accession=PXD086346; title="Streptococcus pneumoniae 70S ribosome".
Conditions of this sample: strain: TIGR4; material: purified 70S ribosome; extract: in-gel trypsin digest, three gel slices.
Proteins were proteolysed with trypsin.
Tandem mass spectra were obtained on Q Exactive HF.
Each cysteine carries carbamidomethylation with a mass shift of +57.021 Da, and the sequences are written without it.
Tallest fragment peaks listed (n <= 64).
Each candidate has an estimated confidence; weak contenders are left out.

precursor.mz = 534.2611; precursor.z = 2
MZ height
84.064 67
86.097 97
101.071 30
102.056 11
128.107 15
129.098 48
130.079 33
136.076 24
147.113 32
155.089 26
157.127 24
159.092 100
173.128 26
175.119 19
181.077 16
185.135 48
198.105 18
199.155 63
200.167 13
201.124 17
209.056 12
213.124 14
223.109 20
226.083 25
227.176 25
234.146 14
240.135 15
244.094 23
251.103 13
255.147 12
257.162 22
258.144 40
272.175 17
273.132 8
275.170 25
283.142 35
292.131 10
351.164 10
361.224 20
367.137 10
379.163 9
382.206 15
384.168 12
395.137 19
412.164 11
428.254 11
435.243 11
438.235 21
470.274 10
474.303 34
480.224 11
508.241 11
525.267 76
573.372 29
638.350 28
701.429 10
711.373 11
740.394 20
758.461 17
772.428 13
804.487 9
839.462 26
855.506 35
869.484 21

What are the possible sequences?
ENWISYQK
Estimated probability: 0.99

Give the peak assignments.
86.097 imm. L/I
101.071 imm. Q
102.056 a1
136.076 imm. Y
147.113 y1
159.092 imm. W
226.083 b2-H2O
244.094 b2
257.162 y2-H2O
258.144 y2-NH3
275.170 y2
379.163 int. SYQ
412.164 b3-H2O
438.235 y3
508.241 y4-NH3
525.267 y4
638.350 y5

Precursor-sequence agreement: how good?
Compared with the calculated m/z (534.2615), the error amounts to -0.7 ppm.